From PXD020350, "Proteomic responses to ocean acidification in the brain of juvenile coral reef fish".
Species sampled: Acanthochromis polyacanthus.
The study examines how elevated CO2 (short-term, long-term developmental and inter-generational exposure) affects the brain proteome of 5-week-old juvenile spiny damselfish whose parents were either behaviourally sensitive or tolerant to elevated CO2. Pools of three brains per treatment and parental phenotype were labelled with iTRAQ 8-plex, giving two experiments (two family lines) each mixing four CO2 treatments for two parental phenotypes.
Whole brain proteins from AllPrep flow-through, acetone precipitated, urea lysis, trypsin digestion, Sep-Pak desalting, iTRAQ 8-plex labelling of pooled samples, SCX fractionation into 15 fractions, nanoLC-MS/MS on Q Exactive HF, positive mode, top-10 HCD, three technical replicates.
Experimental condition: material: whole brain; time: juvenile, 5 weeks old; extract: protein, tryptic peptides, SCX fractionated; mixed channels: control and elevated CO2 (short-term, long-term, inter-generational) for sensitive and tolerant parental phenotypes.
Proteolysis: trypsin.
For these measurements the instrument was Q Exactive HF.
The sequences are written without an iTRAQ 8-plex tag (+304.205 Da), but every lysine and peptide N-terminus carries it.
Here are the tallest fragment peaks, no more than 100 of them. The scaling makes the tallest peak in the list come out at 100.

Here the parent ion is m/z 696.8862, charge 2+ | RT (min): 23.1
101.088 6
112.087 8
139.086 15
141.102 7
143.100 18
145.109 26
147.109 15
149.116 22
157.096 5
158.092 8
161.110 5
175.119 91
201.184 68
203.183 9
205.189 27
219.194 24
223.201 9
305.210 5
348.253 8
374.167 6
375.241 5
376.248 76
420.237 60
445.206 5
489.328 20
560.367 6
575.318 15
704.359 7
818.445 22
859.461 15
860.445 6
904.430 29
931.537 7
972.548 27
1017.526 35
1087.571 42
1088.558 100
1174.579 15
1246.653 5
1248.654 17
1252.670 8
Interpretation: ALAEELASER - 99%
Modifications: only the fixed ones | Formula: C52[13C]7H101N16[15N]O21 | Theoretical neutral mass: 1391.7563 Da | Precursor error: +1.1 ppm | Backbone bonds with an ion: 7 of 9 | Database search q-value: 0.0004 | Protein's organism: Acanthochromis polyacanthus | Measured neutral mass: 1391.758 Da | Stretches of unproven order: A7-E9
Peaks accounted for: 175.119 y1 | 376.248 b1 | 1017.526 y9 | 904.430 y8 | 818.445 b5 | 489.328 b2 | 575.318 y5 | 158.092 y1-NH3 | 112.087 imm(R-NH3) | 348.253 a1 | 931.537 b6 | 704.359 y6 | 560.367 b3 | 374.167 y3-NH3 | 445.206 y4-NH3 | 305.210 tag ion